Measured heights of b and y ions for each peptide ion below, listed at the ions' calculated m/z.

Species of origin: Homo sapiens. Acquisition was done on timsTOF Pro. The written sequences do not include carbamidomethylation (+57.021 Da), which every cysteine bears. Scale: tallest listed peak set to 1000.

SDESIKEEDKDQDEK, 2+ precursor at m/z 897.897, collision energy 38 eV
762.3629: 438 y(6)
789.3625: 1000 b(7)
877.3898: 575 y(7)
1033.4320: 192 b(9)
1135.4750: 575 y(9)

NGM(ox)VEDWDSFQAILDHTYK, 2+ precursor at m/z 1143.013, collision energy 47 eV
319.1071: 1000 b(3)
411.2238: 778 y(3)
418.1755: 806 b(4)
547.2181: 319 b(5)
548.2827: 694 y(4)
662.2450: 403 b(6)
663.3097: 278 y(5)
776.3937: 528 y(6)
848.3243: 389 b(7)
889.4778: 403 y(7)
960.5149: 389 y(8)
963.3513: 778 b(8)
1235.6418: 653 y(10)
1322.6740: 486 y(11)
1325.5103: 319 b(11)
1396.5474: 514 b(12)
1437.7009: 153 y(12)
1622.7156: 375 b(14)

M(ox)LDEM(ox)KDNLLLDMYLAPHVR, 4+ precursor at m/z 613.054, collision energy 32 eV
254.6532: 284 y(4)^2
261.1267: 355 b(2)
274.1874: 197 y(2)
376.1537: 372 b(3)
411.2463: 475 y(3)
505.1963: 323 b(4)
505.2019: 383 b(8)^2
508.2990: 1000 y(4)
561.7439: 672 b(9)^2
579.3362: 558 y(5)
607.8212: 295 y(10)^2
618.2859: 109 b(10)^2
674.8280: 328 b(11)^2
692.4202: 328 y(6)
732.3414: 219 b(12)^2
780.3267: 339 b(6)
855.4835: 137 y(7)
895.3536: 153 b(7)
986.5240: 55 y(8)
1009.3965: 295 b(8)
1101.5510: 137 y(9)

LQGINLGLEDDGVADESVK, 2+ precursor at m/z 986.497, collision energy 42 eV
242.1499: 991 b(2)
299.1714: 464 b(3)
333.2133: 536 y(3)
412.2554: 669 b(4)
462.2558: 482 y(4)
526.2984: 1000 b(5)
577.2828: 857 y(5)
639.3824: 544 b(6)
648.3199: 616 y(6)
696.4039: 375 b(7)
804.4098: 303 y(8)
809.4880: 89 b(8)
919.4367: 581 y(9)
1034.4636: 268 y(10)
1053.5575: 322 b(10)
1163.5062: 661 y(11)
1168.5845: 384 b(11)
1333.6118: 241 y(13)
1395.7114: 196 b(14)
1446.6958: 428 y(14)
1560.7388: 357 y(15)

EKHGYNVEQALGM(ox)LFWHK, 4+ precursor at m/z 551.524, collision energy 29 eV
284.1717: 1000 y(2)
395.2037: 516 b(3)
470.2510: 464 y(3)
479.2249: 763 b(8)^2
524.2759: 722 y(8)^2
543.2542: 608 b(9)^2
578.7727: 639 b(10)^2
615.2885: 464 b(5)
617.3195: 629 y(4)
635.3148: 433 b(11)^2
663.8255: 649 b(12)^2
688.3450: 464 y(11)^2
729.3315: 371 b(6)
730.4035: 897 y(5)
877.4389: 237 y(6)
934.4604: 278 y(7)
957.4424: 433 b(8)
1047.5444: 423 y(8)
1118.5815: 371 y(9)
1156.5382: 433 b(10)

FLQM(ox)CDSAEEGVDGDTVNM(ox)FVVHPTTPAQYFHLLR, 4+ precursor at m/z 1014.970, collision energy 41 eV
288.2030: 703 y(2)
389.2183: 426 b(3)
536.2537: 851 b(4)
538.3460: 99 y(4)
572.8167: 535 y(9)^2
685.4144: 604 y(5)
696.2844: 238 b(5)
722.3908: 376 y(12)^2
790.9202: 782 y(13)^2
811.3113: 495 b(6)
840.4545: 614 y(14)^2
848.4777: 346 y(6)
889.9886: 842 y(15)^2
898.3433: 198 b(7)
963.5229: 544 y(16)^2
969.3805: 1000 b(8)
1037.0405: 248 y(17)^2
1047.5735: 248 y(8)
1094.0620: 624 y(18)^2
1098.4231: 119 b(9)
1143.5962: 1000 y(19)^2
1144.6262: 614 y(9)
1194.1201: 624 y(20)^2
1227.4657: 406 b(10)
1251.6335: 416 y(21)^2
1280.1443: 257 y(22)^2
1284.4871: 198 b(11)
1337.6577: 416 y(23)^2
1387.1920: 416 y(24)^2
1480.2240: 445 y(26)^2
1580.8333: 99 y(13)

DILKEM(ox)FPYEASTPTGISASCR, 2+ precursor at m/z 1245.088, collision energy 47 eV
580.2508: 844 y(5)
599.3399: 1000 b(5)
893.4437: 609 b(7)
948.4567: 734 y(9)
1136.5365: 750 y(11)
1596.7323: 156 y(15)

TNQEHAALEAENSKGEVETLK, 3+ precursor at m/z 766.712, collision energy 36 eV
260.1969: 493 y(2)
344.1565: 563 b(3)
361.2445: 599 y(3)
452.2609: 556 y(8)^2
473.1991: 753 b(4)
490.2871: 352 y(4)
495.7769: 922 y(9)^2
497.7331: 401 b(9)^2
533.2516: 895 b(10)^2
552.7984: 718 y(10)^2
589.3555: 310 y(5)
597.7729: 275 b(11)^2
610.2580: 662 b(5)
652.8383: 747 y(12)^2
681.2951: 655 b(6)
698.3104: 310 b(13)^2
717.3596: 394 y(13)^2
718.3981: 169 y(6)
752.3322: 324 b(7)
762.3578: 380 b(14)^2
773.9016: 92 y(14)^2
775.4196: 641 y(7)
790.8686: 183 b(15)^2
809.4202: 387 y(15)^2
844.9387: 1000 y(16)^2
855.3899: 260 b(16)^2
865.4163: 718 b(8)
903.5146: 444 y(8)
904.9241: 373 b(17)^2
913.4681: 408 y(17)^2
969.4454: 570 b(18)^2
977.9894: 486 y(18)^2
990.5466: 493 y(9)
994.4589: 352 b(9)
1042.0188: 416 y(19)^2
1065.4960: 458 b(10)
1104.5895: 204 y(10)
1194.5386: 401 b(11)
1233.6321: 394 y(11)
1304.6692: 289 y(12)
1395.6135: 218 b(13)

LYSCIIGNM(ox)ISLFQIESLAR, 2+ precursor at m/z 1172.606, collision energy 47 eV
246.1561: 850 y(2)
277.1547: 731 b(2)
359.2401: 914 y(3)
364.1867: 462 b(3)
446.2722: 1000 y(4)
524.2173: 785 b(4)
575.3148: 774 y(5)
637.3014: 645 b(5)
688.3988: 667 y(6)
750.3855: 548 b(6)
807.4069: 538 b(7)
816.4574: 473 y(7)
921.4499: 258 b(8)
963.5258: 764 y(8)
1068.4852: 667 b(9)
1076.6099: 376 y(9)
1163.6418: 108 y(10)
1181.5693: 925 b(10)
1268.6013: 462 b(11)
1276.7260: 516 y(11)
1537.8043: 376 y(13)
1594.8258: 258 y(14)

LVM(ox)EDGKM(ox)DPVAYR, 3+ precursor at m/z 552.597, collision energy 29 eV
213.1598: 298 b(2)
338.1823: 387 y(2)
409.2194: 149 y(3)
508.2878: 55 y(4)
526.7633: 326 y(9)^2
574.7518: 707 b(10)^2
584.2768: 365 y(10)^2
604.2647: 260 b(5)
605.3406: 1000 y(5)
648.7981: 326 y(11)^2
661.2861: 127 b(6)
720.3675: 332 y(6)
722.3158: 458 y(12)^2
771.8500: 398 y(13)^2
867.4029: 221 y(7)
936.4165: 254 b(8)
1051.4435: 55 b(9)
1052.5193: 144 y(9)
1167.5463: 61 y(10)

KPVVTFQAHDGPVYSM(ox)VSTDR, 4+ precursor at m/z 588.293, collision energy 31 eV
290.1459: 277 y(2)
325.2234: 188 b(3)
391.1936: 204 y(3)
406.1844: 423 y(7)^2
424.2918: 346 b(4)
478.2256: 535 y(4)
504.7849: 38 b(9)^2
525.3395: 158 b(5)
562.2984: 100 b(10)^2
577.2940: 1000 y(5)
585.7766: 277 y(10)^2
590.8091: 542 b(11)^2
614.2874: 208 y(11)^2
639.3355: 219 b(12)^2
688.8697: 261 b(13)^2
724.3294: 38 y(6)
740.3303: 165 y(13)^2
770.4014: 177 b(14)^2
811.3615: 254 y(7)
813.9174: 400 b(15)^2
871.5036: 115 b(8)
887.4351: 246 b(16)^2
913.4124: 208 y(16)^2
974.4247: 112 y(8)
1008.5625: 169 b(9)
1088.5226: 38 b(20)^2